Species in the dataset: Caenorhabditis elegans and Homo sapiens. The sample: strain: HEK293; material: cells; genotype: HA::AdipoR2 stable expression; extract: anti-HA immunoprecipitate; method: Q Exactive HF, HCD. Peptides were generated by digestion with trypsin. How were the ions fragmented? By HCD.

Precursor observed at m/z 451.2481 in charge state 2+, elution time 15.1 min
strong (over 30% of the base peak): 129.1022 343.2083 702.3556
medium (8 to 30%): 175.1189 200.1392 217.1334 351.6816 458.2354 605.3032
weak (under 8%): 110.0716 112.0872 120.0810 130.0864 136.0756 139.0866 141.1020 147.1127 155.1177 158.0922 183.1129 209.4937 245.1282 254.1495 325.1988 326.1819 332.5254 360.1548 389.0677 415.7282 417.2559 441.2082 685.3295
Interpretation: AKPFDPAR
Assignment confidence: confident
Not ruled out: none
Theoretical neutral mass: 900.4818 Da
Precursor error: -0.1 ppm
Share of listed intensity explained: 67%
Bonds covered: 6 of 7
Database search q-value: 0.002
Protein: Breast cancer anti-estrogen resistance protein 1 (BCAR1, P56945)
Position in protein: 336-343
Organism: Homo sapiens
Order taken from the database: P6-A7
Ions assigned:
112.0872,imm R-NH3
120.0810,imm F
158.0922,y1-NH3
175.1189,y1
183.1129,b2-NH3
200.1392,b2
217.1334,internal PF-CO
245.1282,internal PF
325.1988,y3-H2O
326.1819,y3-NH3
343.2083,y3
351.6816,y6^2
360.1548,internal PFD
415.7282,y7^2
441.2082,y4-NH3
458.2354,y4
605.3032,y5
685.3295,y6-NH3
702.3556,y6